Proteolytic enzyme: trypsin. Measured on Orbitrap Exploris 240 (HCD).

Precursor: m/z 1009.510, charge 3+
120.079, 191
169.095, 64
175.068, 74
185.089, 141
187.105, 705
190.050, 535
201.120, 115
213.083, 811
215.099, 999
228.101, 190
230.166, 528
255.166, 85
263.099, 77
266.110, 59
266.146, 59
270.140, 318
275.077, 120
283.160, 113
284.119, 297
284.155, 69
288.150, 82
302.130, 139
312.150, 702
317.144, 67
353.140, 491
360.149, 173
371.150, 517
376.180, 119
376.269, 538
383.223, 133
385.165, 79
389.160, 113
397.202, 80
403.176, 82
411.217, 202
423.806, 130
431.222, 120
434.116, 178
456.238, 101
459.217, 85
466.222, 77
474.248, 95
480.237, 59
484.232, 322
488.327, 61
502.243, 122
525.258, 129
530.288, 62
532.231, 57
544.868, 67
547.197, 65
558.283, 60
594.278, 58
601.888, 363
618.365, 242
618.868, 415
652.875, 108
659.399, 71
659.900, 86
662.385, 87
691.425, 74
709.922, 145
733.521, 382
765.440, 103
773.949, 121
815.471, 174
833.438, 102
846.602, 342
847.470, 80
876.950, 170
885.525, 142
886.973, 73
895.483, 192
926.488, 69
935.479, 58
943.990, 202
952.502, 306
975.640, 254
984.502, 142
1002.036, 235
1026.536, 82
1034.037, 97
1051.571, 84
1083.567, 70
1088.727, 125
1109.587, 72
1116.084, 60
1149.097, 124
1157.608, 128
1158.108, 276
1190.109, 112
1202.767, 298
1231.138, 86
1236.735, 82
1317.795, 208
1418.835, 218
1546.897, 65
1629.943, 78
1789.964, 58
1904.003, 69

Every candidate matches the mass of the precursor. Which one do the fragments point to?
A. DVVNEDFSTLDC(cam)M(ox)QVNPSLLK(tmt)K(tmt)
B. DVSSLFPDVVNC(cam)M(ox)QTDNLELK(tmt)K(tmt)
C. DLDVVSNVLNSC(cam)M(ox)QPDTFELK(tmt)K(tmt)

Candidate B.

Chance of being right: 99%
Peaks accounted for:
ion	m/z
b2	215.099
a2	187.105
internal PDV	312.150
y1	376.269
cleaved tag	230.166
b4-H2O	371.150
y2	733.521
y6 2+	601.888
y3	846.602
b5-H2O	484.232
internal SSL-H2O	270.140
y12-CH4SO 2+	952.502
y6	1202.767
b3-H2O	284.119
y4	975.640
y13-CH4SO 2+	1002.036
y8	1418.835
y7	1317.795
internal PDVV	411.217
immonium F	120.079
y10-CH4SO 2+	815.471
internal FPD	360.149
y8 2+	709.922
y12 2+	984.502
b3	302.130
y3 2+	423.806
internal PDVVN	525.258
y5	1088.727
b5	502.243
y9 2+	773.949
b4	389.160
y9-NH3 2+	765.440
y13 2+	1034.037
a5	474.248
y7 2+ M+1	659.900
internal FPDV	459.217
y14-CH4SO 2+	1051.571
internal SSL	288.150
y10 2+	847.470
y7 2+	659.399
y14 2+	1083.567
y12-CH4SO	1904.003
y5 2+	544.868
y9	1546.897
y4 2+	488.327
y11-CH4SO	1789.964